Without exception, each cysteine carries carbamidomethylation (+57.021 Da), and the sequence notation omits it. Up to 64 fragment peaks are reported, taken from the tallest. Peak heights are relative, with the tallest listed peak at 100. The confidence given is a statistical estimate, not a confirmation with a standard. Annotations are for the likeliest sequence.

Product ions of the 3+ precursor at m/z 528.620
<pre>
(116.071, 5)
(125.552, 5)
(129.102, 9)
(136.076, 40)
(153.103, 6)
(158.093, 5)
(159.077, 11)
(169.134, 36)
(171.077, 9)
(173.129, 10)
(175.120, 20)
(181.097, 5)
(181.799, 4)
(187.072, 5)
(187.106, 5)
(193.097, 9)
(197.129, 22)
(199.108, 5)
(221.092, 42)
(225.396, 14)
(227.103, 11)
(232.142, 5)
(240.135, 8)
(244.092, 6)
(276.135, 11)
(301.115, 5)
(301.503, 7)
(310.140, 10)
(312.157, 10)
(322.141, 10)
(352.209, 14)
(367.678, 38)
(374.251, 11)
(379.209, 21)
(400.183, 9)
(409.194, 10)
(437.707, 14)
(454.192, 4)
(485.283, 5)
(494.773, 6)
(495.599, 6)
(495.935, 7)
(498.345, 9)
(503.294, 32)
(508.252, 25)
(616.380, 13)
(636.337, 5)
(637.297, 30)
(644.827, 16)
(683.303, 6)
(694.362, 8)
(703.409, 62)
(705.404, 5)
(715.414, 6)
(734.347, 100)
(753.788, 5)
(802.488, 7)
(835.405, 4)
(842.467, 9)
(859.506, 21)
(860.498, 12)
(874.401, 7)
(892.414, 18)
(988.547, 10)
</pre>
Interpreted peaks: 158.093 [y1-NH3], 169.134 [a2], 175.120 [y1], 197.129 [b2], 301.115 [DAN internal], 312.157 [PVD internal], 352.209 [y6^2+], 374.251 [y3], 400.183 [VDAN internal], 485.283 [y4-H2O], 494.773 [y9^2+], 495.599 [y14^3+], 495.935 [y14^3+ iso1], 503.294 [y4], 616.380 [y5], 644.827 [y12^2+], 694.362 [y13^2+], 703.409 [y6], 802.488 [y7], 842.467 [y8-NH3], 859.506 [y8], 988.547 [y9]
Rank 1: VPVDANEGVSIEKAR
Probability correct: 99%
Also possible: n/a
Modified residues: none
Formula: C67H114N20O24
Calculated monoisotopic mass: 1582.8315 Da
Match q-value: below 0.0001
Protein match: Succinate--CoA ligase [ADP-forming] subunit beta (sucC, A0ABY6IA98)
Species: Streptomyces peucetius

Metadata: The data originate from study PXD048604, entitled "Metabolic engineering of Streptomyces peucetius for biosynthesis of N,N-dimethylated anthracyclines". The sample comes from Streptomyces peucetius subsp. caesius. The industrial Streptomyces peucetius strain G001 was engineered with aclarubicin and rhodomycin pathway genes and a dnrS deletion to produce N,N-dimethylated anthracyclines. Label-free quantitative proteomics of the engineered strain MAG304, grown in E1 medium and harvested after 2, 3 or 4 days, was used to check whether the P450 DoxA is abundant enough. Enzymatic digestion was performed using trypsin. Data were collected with HCD fragmentation on Q Exactive HF.